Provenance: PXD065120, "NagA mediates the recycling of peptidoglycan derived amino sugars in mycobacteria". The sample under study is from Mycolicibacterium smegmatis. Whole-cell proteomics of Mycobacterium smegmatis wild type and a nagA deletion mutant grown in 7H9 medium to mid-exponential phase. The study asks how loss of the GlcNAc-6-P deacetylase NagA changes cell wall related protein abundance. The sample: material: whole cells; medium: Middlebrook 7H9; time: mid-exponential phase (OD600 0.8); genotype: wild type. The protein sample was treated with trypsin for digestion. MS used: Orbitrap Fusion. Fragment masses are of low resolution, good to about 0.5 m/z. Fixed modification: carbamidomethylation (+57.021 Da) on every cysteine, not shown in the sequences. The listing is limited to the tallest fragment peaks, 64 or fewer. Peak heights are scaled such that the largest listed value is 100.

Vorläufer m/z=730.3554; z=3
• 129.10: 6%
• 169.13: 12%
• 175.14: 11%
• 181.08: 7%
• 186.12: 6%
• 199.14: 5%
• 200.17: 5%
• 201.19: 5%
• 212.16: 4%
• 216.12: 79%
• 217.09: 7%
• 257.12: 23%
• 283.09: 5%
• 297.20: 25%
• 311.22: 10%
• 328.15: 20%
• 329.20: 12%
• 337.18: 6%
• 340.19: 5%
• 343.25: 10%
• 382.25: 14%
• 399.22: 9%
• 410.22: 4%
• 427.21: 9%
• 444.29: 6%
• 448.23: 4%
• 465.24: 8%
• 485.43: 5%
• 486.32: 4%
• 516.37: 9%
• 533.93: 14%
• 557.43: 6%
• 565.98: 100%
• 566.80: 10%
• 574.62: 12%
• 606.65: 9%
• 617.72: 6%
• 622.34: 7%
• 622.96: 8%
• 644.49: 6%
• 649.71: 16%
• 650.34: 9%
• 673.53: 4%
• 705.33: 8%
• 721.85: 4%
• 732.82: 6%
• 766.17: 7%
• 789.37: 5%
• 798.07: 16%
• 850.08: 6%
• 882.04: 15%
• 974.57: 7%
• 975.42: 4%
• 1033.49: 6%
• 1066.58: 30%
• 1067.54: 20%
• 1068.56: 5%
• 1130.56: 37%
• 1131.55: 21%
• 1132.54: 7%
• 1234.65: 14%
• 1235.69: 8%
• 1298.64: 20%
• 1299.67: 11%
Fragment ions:
y1 +R 175.14
y13 1298.64
y13^2 649.71
y16^2 +PAQ 798.07
y18^2 +PA 882.04
b2 +AG 129.10
b3 +Q 257.12
b4 +A 328.15
b5 +V 427.21
b14^2 622.34
y4-H2O 465.24
b4-NH3 311.22
b5-NH3 410.22
a5 399.22
y11^3 or b9^2 382.25
y13 13C 1299.67
Peptide: AGQAVPAPAQPGPTSAASM[Oxidation]GNHR
Certainty: highly likely
PTMs: oxidation on M19
Mass error: +0.0 ppm
Bond coverage: 8 of 22
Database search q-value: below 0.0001
Order not shown by the fragments: A1-G2, P6-A7, P8-Q10, P11-T14, S15-H22